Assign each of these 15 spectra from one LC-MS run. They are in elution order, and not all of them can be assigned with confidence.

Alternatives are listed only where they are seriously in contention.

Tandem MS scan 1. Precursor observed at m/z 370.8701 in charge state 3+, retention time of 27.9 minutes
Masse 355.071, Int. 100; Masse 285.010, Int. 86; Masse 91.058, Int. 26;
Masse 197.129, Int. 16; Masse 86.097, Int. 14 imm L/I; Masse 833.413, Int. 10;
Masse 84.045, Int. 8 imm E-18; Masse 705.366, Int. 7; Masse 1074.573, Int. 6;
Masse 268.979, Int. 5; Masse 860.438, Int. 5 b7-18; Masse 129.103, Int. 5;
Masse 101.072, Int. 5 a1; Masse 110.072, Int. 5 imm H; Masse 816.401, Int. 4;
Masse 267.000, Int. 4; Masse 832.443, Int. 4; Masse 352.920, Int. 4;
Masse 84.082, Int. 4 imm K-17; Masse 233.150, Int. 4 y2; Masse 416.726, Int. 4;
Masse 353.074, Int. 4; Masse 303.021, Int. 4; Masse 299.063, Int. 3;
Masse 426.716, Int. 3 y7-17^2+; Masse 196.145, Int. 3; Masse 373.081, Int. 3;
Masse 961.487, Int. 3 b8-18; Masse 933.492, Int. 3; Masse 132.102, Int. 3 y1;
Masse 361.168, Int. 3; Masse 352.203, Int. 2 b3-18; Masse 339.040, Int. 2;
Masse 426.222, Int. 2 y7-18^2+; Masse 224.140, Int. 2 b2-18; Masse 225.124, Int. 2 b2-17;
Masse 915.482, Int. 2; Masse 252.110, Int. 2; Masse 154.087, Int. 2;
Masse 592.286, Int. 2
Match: QLQEKNHTL (high, 90%)
Formula: C47H79N15O16
Bond coverage: 2 of 8
Protein: Early endosome antigen 1 (EEA1, Q15075)
Protein's organism: Homo sapiens
Precursor neutral mass: 1109.588 Da
Residues the ladder does not order: Q1-H7

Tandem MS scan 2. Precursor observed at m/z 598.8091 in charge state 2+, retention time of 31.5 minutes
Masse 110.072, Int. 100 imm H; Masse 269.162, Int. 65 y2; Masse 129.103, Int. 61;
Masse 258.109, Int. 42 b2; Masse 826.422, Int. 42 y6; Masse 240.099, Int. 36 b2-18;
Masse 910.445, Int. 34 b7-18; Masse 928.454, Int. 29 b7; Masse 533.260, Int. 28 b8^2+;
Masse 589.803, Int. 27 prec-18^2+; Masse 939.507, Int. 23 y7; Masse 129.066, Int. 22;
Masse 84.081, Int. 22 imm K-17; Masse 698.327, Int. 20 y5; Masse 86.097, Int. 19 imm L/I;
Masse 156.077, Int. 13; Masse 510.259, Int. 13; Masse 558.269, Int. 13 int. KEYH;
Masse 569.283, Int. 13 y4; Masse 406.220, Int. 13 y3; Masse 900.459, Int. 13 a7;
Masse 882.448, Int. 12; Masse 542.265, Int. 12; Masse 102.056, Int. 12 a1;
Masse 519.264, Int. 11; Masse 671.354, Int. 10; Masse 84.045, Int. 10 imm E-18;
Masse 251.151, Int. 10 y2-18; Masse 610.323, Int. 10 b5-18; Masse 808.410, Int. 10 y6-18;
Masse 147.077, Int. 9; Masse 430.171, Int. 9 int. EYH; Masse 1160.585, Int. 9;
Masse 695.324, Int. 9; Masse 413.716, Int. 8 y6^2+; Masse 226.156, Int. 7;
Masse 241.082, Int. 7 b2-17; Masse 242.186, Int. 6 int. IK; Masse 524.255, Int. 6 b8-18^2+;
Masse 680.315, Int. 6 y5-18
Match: EQIKEYHHL (very high, 99%)
Formula: C54H81N15O16
Bond coverage: 7 of 8
Protein: E3 ubiquitin-protein ligase RNF213 (RNF213, Q63HN8)
Protein's organism: Homo sapiens
Precursor neutral mass: 1195.604 Da
Residues the ladder does not order: E1-Q2

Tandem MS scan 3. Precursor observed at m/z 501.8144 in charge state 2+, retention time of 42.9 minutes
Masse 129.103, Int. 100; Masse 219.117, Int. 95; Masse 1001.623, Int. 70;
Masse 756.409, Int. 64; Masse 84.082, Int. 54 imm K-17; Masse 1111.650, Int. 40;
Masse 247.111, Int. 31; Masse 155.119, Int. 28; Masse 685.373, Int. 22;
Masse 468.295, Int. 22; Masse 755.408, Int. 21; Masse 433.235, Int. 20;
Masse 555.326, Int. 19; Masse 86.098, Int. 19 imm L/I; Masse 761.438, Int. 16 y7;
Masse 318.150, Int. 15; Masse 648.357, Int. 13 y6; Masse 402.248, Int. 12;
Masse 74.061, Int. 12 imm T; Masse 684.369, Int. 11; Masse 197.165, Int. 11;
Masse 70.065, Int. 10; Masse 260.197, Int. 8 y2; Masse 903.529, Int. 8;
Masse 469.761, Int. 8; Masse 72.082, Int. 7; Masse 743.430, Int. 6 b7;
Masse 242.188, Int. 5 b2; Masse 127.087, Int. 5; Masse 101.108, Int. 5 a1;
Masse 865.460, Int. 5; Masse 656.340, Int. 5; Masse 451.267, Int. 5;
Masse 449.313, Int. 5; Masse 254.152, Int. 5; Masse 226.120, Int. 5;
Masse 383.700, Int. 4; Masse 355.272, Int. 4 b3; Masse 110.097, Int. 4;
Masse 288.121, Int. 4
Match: KIITEGTKL (high, 85%)
Formula: C45H83N11O14
Bond coverage: 3 of 8
Protein: Retinoblastoma-like protein 1 (RBL1, P28749)
Protein's organism: Homo sapiens
Precursor neutral mass: 1001.614 Da
Residues the ladder does not order: K1-I2, T4-T7, K8-L9

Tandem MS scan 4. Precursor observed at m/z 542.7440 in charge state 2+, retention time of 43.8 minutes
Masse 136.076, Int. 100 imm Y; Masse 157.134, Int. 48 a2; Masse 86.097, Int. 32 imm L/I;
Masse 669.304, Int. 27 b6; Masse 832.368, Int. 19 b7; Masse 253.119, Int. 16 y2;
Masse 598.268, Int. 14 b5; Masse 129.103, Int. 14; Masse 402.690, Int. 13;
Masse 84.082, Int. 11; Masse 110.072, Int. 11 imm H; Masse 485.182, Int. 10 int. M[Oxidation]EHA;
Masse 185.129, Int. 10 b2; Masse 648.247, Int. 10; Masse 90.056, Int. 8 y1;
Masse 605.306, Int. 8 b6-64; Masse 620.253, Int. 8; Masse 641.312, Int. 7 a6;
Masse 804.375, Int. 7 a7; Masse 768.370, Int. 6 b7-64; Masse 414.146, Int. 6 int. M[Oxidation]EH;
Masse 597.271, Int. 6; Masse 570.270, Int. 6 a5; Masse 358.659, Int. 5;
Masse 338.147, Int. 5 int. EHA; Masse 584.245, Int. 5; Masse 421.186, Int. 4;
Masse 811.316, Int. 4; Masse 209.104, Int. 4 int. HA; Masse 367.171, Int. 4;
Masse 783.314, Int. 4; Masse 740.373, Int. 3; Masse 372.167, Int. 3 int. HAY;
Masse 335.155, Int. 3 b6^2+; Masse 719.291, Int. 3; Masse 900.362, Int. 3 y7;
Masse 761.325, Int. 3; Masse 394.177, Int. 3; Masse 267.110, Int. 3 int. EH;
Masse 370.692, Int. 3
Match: AIM[Oxidation]EHAYYA (very high, 99%)
Formula: C49H69N11O15S
Bond coverage: 5 of 8
Protein: 1,4-alpha-glucan-branching enzyme (GBE1, Q04446)
Protein's organism: Homo sapiens
Precursor neutral mass: 1083.473 Da
Residues the ladder does not order: A1-I2, M3-H5

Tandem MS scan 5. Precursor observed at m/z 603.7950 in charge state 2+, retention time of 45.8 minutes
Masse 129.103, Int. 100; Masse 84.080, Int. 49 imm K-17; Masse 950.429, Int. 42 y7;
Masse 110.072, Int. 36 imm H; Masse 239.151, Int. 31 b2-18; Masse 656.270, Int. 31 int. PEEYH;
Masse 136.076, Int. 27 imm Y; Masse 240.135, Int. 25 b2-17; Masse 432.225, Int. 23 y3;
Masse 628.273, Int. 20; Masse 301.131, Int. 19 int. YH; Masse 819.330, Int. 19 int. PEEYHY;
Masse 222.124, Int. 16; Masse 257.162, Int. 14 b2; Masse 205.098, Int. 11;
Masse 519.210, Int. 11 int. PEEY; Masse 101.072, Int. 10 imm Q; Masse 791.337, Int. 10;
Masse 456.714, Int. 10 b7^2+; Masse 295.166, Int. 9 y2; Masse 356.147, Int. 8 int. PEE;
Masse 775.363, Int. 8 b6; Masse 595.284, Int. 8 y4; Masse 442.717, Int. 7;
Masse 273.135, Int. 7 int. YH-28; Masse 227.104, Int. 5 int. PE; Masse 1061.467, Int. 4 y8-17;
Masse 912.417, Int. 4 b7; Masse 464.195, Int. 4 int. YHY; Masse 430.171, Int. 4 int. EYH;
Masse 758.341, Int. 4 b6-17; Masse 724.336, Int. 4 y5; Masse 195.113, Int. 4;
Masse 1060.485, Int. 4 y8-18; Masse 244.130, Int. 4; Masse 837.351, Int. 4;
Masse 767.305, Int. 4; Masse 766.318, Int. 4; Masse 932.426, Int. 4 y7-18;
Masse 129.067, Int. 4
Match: KQPEEYHYL (very high, 99%)
Formula: C56H79N13O17
Bond coverage: 5 of 8
Protein: Unconventional myosin-IXa (MYO9A, B2RTY4)
Protein's organism: Homo sapiens
Precursor neutral mass: 1205.575 Da
Residues the ladder does not order: K1-Q2, P3-E4, Y8-L9

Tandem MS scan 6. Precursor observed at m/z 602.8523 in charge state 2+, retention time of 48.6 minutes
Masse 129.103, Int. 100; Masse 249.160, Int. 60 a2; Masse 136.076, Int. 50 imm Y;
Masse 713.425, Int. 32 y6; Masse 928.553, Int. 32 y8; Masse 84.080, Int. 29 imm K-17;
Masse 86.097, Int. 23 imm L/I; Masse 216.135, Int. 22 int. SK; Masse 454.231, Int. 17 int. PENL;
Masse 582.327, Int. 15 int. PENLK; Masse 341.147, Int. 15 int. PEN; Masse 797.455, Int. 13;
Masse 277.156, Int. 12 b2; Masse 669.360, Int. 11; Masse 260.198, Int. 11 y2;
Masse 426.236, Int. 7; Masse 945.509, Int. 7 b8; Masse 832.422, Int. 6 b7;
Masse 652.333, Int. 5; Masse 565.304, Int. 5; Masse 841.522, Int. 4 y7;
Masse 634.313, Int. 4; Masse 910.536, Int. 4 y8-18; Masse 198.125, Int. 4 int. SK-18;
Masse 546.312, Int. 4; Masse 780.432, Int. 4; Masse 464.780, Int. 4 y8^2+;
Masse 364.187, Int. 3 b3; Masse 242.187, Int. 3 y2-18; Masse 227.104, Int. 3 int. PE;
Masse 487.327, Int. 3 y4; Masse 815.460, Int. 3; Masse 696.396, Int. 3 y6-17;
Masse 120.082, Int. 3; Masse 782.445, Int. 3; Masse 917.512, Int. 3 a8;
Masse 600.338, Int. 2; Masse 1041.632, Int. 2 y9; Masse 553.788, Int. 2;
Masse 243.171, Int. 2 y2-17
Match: YISKPENLKL (very high, 99%)
Formula: C56H93N13O16
Bond coverage: 7 of 9
Precursor neutral mass: 1203.690 Da
Residues the ladder does not order: P5-E6, K9-L10

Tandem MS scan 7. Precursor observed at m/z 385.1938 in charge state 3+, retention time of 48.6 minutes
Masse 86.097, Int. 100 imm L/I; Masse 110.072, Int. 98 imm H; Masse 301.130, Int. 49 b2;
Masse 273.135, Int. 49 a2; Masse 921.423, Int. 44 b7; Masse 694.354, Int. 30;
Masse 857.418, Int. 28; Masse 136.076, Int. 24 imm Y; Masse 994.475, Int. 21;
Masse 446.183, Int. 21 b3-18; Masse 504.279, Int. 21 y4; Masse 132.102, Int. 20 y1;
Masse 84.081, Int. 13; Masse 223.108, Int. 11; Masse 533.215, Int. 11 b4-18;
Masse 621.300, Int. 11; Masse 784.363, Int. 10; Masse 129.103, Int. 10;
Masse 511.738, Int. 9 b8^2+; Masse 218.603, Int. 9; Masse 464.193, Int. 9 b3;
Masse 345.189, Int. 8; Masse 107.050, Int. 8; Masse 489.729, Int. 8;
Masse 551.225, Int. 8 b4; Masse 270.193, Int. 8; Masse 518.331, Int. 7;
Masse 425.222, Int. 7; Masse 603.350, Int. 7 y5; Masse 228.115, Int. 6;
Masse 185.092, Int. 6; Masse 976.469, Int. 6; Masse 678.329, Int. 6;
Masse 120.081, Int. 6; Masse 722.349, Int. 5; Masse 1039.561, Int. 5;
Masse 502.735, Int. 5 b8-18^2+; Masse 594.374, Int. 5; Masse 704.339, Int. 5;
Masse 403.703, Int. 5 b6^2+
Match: HYYSVRDTL (very high, 99%)
Formula: C52H76N14O16
Bond coverage: 7 of 8
Protein: L-dopachrome tautomerase (DCT, P40126)
Protein's organism: Homo sapiens
Precursor neutral mass: 1152.560 Da
Residues the ladder does not order: H1-Y2

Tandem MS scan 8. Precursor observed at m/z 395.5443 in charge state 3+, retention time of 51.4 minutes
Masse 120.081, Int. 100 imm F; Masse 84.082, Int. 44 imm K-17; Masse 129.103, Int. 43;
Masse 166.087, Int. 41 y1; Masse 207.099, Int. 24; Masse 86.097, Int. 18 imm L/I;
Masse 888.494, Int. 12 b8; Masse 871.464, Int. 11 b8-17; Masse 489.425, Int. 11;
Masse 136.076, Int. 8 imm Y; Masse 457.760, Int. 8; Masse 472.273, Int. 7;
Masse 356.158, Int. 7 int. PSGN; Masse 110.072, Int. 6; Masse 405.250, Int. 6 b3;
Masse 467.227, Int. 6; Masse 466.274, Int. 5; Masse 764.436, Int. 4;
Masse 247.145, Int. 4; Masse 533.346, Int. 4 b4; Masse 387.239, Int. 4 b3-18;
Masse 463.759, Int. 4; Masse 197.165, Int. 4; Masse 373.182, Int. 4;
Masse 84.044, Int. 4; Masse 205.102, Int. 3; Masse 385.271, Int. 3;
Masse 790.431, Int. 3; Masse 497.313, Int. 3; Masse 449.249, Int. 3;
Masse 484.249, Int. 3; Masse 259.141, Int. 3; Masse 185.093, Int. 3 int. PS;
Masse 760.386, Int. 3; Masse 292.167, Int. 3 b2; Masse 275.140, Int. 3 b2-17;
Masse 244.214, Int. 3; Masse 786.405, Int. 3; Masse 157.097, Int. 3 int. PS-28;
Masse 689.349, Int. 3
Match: KYLKPSGNMF (very high, 99%)
Formula: C55H85N13O14S
Bond coverage: 5 of 9
Protein: Histone-arginine methyltransferase CARM1 (CARM1, Q86X55)
Protein's organism: Homo sapiens
Precursor neutral mass: 1183.611 Da
Residues the ladder does not order: K1-Y2, P5-N8

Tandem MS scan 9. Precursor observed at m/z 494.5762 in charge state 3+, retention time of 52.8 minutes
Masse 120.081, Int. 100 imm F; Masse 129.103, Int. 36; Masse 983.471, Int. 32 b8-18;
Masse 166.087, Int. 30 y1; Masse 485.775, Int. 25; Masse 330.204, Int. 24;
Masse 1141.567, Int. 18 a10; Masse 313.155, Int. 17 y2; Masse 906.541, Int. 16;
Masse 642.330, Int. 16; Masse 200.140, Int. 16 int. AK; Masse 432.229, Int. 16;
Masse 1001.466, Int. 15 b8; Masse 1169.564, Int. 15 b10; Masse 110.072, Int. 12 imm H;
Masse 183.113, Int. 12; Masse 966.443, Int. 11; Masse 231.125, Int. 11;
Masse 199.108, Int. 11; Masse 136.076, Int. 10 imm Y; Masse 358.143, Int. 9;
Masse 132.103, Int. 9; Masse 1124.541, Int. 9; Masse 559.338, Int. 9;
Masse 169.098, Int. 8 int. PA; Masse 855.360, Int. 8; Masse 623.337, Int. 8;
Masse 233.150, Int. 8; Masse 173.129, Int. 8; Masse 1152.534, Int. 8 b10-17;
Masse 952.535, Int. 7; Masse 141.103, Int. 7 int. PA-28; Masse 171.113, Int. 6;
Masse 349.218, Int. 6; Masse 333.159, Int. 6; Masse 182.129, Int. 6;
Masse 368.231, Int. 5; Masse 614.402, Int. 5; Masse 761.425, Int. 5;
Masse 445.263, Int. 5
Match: KYEDEAKHPAFF (high, 90%)
Formula: C70H96N16O20
Bond coverage: 3 of 11
Protein: Solute carrier family 23 member 2 (SLC23A2, Q9UGH3)
Protein's organism: Homo sapiens
Precursor neutral mass: 1480.707 Da
Residues the ladder does not order: K1-H8, P9-A10

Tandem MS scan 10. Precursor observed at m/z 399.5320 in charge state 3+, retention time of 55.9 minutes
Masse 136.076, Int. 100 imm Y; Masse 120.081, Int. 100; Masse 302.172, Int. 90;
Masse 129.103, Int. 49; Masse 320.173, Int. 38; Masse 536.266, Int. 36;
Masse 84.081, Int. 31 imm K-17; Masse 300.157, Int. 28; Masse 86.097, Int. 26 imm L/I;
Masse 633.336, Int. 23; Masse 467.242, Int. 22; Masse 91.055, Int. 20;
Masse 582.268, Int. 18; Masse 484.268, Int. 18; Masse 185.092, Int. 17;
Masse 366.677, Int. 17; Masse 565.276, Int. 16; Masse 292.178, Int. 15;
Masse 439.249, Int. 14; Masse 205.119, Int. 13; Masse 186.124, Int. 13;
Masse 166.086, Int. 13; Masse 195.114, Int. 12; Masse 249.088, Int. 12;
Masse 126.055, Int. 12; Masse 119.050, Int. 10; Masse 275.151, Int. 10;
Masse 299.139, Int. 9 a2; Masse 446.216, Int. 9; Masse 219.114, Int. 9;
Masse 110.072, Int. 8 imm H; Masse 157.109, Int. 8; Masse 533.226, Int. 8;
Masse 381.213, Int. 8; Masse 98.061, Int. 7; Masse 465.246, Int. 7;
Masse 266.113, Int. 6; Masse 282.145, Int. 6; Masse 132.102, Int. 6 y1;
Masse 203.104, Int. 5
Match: YYMDHINKL (low, 40%)
Precursor neutral mass: 1195.574 Da

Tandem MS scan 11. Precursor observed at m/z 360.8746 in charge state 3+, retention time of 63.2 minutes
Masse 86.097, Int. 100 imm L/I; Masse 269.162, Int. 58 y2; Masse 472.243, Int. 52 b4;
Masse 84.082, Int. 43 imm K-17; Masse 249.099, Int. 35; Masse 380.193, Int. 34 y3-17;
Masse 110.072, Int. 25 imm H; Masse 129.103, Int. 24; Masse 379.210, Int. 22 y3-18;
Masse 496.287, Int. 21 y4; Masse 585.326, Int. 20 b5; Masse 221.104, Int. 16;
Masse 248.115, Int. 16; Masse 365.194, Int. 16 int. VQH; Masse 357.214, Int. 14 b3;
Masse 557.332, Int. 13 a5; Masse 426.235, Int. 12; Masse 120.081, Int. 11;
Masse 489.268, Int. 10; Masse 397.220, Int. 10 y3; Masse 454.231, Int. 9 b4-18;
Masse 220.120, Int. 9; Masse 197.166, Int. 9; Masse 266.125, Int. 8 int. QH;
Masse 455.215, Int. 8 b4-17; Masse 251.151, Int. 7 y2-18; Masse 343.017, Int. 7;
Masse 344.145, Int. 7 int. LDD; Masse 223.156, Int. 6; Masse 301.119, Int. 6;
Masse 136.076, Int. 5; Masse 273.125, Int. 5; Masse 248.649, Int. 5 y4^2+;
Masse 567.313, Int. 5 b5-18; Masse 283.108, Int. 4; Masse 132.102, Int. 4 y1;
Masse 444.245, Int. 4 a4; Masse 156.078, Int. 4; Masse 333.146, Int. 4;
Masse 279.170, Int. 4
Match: KLDDIVQHI (very high, 99%)
Formula: C48H81N13O15
Bond coverage: 6 of 8
Protein: Sperm-associated antigen 5 (SPAG5, Q96R06)
Protein's organism: Homo sapiens
Precursor neutral mass: 1079.602 Da
Residues the ladder does not order: K1-D3

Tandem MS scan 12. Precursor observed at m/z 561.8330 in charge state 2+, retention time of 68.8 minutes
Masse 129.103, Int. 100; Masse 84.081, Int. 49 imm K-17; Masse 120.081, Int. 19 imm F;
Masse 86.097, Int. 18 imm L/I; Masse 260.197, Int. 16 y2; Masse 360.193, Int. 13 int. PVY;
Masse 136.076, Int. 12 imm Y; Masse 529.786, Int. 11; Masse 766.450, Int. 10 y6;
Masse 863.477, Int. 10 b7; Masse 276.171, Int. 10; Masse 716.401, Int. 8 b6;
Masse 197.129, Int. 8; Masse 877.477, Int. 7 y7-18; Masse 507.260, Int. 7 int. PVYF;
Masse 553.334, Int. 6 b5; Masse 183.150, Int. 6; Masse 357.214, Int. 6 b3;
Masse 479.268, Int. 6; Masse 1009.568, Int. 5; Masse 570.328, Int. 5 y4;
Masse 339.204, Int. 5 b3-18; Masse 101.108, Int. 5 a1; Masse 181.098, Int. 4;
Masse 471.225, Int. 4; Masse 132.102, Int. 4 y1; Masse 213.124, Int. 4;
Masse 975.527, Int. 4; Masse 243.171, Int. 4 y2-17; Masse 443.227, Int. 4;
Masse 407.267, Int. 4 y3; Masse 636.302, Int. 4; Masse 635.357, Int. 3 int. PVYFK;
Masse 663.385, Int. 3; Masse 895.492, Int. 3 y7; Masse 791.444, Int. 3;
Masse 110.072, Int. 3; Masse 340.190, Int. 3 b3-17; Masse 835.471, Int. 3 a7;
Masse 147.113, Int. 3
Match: KVEPVYFKI (very high, 99%)
Formula: C56H87N11O13
Bond coverage: 6 of 8
Protein: Cytoglobin (CYGB, Q8WWM9)
Protein's organism: Homo sapiens
Precursor neutral mass: 1121.651 Da
Residues the ladder does not order: K1-V2, P4-V5

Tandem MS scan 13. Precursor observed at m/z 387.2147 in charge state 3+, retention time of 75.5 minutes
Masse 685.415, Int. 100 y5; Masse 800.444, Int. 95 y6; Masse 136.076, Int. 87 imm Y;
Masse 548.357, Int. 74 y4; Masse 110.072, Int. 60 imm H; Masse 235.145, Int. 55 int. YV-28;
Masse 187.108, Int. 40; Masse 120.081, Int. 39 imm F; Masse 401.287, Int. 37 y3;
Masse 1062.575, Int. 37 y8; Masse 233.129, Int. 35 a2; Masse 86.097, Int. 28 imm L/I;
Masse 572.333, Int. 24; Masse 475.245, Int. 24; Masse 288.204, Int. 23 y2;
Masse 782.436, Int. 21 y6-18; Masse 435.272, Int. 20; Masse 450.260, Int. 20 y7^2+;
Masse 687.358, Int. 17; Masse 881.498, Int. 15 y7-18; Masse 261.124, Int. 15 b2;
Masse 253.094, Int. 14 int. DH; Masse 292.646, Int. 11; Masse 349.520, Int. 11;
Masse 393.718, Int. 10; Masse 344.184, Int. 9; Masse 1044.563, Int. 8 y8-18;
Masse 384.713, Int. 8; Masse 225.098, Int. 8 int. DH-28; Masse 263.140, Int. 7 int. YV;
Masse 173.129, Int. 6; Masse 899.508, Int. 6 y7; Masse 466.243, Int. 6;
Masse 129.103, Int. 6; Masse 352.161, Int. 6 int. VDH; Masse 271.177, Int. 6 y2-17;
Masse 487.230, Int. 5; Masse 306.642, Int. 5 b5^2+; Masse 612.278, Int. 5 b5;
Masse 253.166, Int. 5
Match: PYVDHFLRL (very high, 99%)
Formula: C56H82N14O13
Bond coverage: 7 of 8
Protein: Large ribosomal subunit protein uL29m (MRPL47, Q9HD33)
Protein's organism: Homo sapiens
Precursor neutral mass: 1158.622 Da
Residues the ladder does not order: R8-L9

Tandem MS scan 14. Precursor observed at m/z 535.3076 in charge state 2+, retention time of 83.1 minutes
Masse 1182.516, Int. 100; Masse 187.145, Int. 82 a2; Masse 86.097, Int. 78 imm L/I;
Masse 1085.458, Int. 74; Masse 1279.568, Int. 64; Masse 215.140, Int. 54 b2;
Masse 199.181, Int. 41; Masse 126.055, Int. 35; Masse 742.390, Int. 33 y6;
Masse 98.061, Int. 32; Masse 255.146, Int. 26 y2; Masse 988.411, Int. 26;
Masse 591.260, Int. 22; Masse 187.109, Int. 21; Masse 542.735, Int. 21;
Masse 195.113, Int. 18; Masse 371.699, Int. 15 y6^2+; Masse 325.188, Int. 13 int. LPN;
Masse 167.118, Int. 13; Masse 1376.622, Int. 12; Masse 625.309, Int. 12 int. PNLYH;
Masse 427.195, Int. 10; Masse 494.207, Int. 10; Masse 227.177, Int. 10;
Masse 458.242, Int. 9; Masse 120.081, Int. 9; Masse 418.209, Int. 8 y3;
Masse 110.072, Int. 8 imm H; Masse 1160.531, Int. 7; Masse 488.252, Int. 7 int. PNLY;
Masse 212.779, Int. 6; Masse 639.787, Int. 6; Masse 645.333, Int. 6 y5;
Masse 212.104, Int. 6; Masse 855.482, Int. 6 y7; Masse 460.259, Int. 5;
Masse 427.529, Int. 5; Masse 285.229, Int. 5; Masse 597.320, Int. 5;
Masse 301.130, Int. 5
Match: TLLPNLYHV (very high, 99%)
Formula: C51H80N12O13
Bond coverage: 5 of 8
Protein: F-actin-uncapping protein LRRC16A (CARMIL1, Q5VZK9)
Protein's organism: Homo sapiens
Precursor neutral mass: 1068.601 Da
Residues the ladder does not order: T1-L2, N5-L6, H8-V9

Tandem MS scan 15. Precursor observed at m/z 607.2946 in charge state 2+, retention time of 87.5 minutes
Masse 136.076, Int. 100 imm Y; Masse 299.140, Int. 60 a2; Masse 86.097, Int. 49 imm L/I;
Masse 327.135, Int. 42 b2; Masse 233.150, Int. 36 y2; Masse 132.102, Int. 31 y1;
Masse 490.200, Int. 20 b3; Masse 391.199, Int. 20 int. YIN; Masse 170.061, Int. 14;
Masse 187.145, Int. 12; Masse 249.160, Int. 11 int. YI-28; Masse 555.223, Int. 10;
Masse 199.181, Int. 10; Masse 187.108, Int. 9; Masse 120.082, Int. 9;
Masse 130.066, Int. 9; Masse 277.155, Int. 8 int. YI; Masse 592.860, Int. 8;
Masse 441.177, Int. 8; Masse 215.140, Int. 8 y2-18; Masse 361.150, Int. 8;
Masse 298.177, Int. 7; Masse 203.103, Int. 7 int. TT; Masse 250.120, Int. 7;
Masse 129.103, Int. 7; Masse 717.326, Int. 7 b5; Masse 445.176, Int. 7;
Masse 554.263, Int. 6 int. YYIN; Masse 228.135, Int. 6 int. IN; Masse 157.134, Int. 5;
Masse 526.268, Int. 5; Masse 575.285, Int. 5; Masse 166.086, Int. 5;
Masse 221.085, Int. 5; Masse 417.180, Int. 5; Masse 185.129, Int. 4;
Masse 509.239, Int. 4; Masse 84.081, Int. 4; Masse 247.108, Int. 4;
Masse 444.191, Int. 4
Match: YYYINYTTI (very high, 99%)
Formula: C60H80N10O17
Bond coverage: 5 of 8
Protein: U5 small nuclear ribonucleoprotein 200 kDa helicase (SNRNP200, O75643)
Protein's organism: Homo sapiens
Precursor neutral mass: 1212.575 Da
Residues the ladder does not order: I4-N5, Y6-T7

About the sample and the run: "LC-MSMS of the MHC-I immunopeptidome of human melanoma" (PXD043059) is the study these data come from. The origin of the sample is Homo sapiens. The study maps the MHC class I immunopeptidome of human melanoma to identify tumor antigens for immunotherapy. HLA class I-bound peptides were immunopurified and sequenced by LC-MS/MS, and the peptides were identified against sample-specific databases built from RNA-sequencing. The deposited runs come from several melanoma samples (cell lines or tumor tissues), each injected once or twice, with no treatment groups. Experimental condition: extract: MHC class I immunoprecipitated peptides. Proteolytic digestion was not part of the sample preparation. Mass spectrometer: orbitrap.